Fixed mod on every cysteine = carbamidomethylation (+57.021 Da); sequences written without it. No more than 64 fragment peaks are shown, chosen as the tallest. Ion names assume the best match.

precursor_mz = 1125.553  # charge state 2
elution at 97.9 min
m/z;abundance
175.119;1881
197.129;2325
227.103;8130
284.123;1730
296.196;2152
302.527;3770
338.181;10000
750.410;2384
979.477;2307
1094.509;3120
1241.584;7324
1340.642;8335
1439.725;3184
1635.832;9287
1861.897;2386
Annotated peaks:
175.119	y1 +R
338.181	y2 +Y
750.410	y6
979.477	y8 +ND
1094.509	y9 +D
1241.584	y10 +F
1340.642	y11 +V
1439.725	y12 +V
1635.832	y14 +PV
1861.897	y16 +PE
284.123	b3-H2O
197.129	int(PV)
227.103	int(PE)
296.196	int(PVV)
Leading candidate: ETASPEPVVVFDNDALLDYR
Conf.: firm
Share of listed intensity explained: 94%; Cleavages seen: 10 of 19; Neutral mass: 2249.091 Da; Stretches of unproven order: E1-S4, P5-E6, P7-V8, N13-D14, A15-D18

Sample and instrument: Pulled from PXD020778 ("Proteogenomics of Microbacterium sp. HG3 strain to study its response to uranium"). Species: Microbacterium sp. Sample details: strain: HG3. Protein digestion was performed with trypsin. Data were collected on Q Exactive HF.